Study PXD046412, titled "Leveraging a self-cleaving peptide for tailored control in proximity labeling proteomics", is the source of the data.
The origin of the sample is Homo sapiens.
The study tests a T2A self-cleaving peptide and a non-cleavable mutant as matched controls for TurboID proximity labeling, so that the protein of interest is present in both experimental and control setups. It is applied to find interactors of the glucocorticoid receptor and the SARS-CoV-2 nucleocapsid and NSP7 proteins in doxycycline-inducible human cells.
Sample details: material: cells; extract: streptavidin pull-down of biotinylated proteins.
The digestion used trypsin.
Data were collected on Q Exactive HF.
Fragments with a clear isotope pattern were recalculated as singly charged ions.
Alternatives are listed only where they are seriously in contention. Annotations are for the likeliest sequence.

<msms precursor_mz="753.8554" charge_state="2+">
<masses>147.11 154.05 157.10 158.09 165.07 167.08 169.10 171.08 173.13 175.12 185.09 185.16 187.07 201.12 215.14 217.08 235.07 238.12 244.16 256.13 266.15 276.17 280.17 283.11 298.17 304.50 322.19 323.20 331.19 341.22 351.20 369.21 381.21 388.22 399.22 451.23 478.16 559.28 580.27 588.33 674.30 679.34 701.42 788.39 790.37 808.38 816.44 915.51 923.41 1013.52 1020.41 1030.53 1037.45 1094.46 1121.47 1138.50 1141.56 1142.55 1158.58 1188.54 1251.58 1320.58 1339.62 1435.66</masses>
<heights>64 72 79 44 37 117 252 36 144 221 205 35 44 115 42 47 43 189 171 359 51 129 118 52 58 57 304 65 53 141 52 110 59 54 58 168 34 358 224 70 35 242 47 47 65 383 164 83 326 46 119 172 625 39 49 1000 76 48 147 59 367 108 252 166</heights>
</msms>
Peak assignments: 175.12: y1 +R, 322.19: y2 +F, 451.23: y3 +E, 580.27: y4 +E, 679.34: y5 +V, 808.38: y6 +E, 923.41: y7 +D, 1037.45: y8 +N, 1138.50: y9 +T, 1251.58: y10 +L, 1435.66: y12 +PS, 169.10: b2 +AP, 256.13: b3 +S, 369.21: b4 +L, 158.09: y1-NH3, 790.37: y6-H2O, 1121.47: y9-NH3, 238.12: b3-H2O, 351.20: b4-H2O, 341.22: a4, 157.10: int PS-CO, 167.08: int PS-H2O, 173.13: int SL-CO, 185.09: int PS, 201.12: int SL, 215.14: int LT, 280.17: int PSL-H2O, 298.17: int PSL, 399.22: int PSLT
ID: APSLTNDEVEEFR
Posterior probability: 99%
Alternatives: none
PTMs: none; Calculated monoisotopic mass: 1505.6998 Da; Share of listed intensity explained: 68%; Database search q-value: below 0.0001; Source protein: Probable ATP-dependent RNA helicase DDX10 (DDX10, Q13206); Species: Homo sapiens; Neutral mass: 1505.696 Da